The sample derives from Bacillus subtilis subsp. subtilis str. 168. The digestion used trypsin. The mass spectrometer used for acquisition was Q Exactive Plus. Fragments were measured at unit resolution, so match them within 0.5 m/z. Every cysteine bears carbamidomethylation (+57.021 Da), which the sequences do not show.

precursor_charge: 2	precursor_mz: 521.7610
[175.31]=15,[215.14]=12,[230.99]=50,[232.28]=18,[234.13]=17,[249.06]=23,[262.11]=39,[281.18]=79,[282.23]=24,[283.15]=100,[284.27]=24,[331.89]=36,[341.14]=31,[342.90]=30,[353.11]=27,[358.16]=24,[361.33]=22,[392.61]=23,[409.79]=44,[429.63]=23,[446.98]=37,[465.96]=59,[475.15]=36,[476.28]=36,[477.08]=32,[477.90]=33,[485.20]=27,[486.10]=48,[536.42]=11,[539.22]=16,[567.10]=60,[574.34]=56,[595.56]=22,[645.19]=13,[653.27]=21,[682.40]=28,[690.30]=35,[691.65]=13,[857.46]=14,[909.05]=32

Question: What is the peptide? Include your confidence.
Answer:
#1 [-17.0265]-QIQLTDEGR, 0.99

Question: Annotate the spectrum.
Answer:
- b5, 567.10
- y7^2, 409.79
- y6, 690.30
- b6, 682.40
- b3, 353.11
- y3, 361.33
- y2, 232.28
- y1, 175.31
- y2-NH3, 215.14

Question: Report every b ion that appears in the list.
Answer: b3, b5 and b6.

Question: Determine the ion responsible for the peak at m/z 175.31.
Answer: The identity of the m/z 175.31 peak is y1: the last residue (R), charge 1+.